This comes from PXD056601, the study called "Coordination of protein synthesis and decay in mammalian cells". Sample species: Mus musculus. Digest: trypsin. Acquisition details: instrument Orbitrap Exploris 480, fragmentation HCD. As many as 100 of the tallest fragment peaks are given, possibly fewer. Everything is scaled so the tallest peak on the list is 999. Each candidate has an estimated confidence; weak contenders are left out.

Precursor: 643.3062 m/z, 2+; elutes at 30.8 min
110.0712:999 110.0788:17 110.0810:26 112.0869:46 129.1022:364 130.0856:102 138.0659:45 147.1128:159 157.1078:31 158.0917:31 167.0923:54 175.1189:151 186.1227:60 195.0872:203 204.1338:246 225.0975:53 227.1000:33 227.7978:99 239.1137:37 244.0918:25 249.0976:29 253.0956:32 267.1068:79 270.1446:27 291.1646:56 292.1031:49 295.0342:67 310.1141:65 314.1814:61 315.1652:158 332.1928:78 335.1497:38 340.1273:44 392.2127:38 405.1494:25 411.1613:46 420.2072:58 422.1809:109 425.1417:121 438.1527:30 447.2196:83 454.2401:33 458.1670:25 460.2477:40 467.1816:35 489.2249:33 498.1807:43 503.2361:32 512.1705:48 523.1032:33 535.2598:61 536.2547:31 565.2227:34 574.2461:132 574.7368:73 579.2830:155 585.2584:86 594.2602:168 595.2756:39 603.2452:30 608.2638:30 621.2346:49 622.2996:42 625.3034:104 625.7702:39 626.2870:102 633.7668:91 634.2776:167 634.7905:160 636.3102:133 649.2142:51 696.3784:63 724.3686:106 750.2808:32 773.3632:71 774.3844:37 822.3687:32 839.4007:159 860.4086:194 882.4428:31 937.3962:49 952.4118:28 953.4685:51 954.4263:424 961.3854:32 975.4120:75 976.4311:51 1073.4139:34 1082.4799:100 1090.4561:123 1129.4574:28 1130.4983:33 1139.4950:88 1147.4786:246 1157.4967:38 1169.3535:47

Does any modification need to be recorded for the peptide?
No modifications to list.

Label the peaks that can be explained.
147.1128,y1 +K
204.1338,y2 +G
332.1928,y3 +Q
447.2196,y4 +D
454.2401,b4
625.3034,b6 +NG
724.3686,b7 +V
839.4007,b8 +D
420.2072,b8 2+
954.4263,b9 +D
1082.4799,b10 +Q
1139.4950,b11 +G
129.1022,y1-H2O
130.0856,y1-NH3
186.1227,y2-H2O
314.1814,y3-H2O
315.1652,y3-NH3
822.3687,b8-NH3
937.3962,b9-NH3
696.3784,a7
634.7905,precursor-NH3 2+
112.0869,Imm-R-NH3

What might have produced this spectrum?
RPAENGVDDQGK
ID confidence: probable, 90%
Not ruled out: none found
Another precursor seems to contribute: HGDDSHTISC(cam)R (2+), giving y1 175.1189, b2 195.0872, b3 310.1141, y2 335.1497, y3 422.1809, b4 425.1417, b5 512.1705, y5 636.3102, b7 750.2808, y7 860.4086, y9 1090.4561, y10 1147.4786